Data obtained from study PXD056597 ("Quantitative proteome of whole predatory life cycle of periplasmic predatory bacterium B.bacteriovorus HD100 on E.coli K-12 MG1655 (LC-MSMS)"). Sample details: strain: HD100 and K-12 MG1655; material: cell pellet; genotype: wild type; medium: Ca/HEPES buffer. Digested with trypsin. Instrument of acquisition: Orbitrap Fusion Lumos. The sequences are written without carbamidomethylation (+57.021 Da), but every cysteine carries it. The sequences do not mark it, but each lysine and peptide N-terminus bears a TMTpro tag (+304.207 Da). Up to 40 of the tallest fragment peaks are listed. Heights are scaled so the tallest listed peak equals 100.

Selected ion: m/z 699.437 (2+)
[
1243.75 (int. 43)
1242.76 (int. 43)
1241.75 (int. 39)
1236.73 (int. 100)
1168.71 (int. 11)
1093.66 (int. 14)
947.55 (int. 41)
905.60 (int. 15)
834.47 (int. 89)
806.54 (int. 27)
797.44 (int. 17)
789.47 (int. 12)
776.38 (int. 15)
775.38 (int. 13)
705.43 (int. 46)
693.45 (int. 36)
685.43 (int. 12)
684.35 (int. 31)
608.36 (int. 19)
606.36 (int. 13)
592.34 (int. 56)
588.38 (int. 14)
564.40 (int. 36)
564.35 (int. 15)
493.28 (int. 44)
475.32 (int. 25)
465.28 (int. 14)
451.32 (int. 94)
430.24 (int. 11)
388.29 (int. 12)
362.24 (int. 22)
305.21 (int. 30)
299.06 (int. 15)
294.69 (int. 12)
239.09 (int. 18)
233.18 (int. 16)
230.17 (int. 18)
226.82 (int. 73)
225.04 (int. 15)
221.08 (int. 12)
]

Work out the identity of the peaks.
451.32: y(1)
564.40: y(2)
693.45: y(3)
905.60: y(5)
362.24: b(1)
493.28: b(2)
592.34: b(3)
705.43: b(4)
834.47: b(5)
947.55: b(6)
465.28: a(2)
564.35: a(3)
305.21: intact tag

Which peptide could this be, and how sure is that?
1. GMVLEIK | firm, 99%

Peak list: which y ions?
y1, y2, y3 and y5.